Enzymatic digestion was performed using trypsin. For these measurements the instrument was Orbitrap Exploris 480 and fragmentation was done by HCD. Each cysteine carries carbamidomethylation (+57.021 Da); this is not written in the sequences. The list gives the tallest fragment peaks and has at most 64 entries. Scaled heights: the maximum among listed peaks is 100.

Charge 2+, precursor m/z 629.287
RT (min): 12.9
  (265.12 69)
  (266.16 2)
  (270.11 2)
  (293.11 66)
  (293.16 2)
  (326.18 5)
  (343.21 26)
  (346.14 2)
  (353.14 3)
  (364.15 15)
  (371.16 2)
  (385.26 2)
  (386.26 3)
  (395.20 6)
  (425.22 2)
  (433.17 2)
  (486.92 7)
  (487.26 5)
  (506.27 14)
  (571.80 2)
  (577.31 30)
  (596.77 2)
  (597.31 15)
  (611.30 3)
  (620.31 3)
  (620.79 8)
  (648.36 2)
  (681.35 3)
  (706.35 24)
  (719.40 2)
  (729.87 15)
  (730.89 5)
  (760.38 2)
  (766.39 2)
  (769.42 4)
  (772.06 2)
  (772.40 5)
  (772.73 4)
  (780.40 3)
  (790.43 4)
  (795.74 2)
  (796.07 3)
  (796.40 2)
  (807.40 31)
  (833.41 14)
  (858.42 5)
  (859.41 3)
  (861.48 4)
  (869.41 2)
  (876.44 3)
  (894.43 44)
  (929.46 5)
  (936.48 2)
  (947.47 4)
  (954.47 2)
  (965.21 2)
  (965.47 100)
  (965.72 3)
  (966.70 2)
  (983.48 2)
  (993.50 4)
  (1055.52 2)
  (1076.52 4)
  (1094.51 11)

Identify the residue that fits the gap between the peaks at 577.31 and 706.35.
Between the peaks lies a gap of 129.04, matching glutamate (E), for which the residue mass is 129.04.

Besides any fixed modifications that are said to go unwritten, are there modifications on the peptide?
The answer is no.

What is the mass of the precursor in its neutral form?
1256.559 Da, i.e. (m/z − 1.00728) × 2.

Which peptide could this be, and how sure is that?
YEASTEAYPAR (confidence 0.90)

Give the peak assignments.
mz,ion
343.21,y3
506.27,y4
577.31,y5
706.35,y6
807.40,y7
894.43,y8
965.47,y9
1094.51,y10
293.11,b2
364.15,b3
326.18,y3-NH3
395.20,y7-H2O^2+
346.14,b3-H2O
433.17,b4-H2O
265.12,a2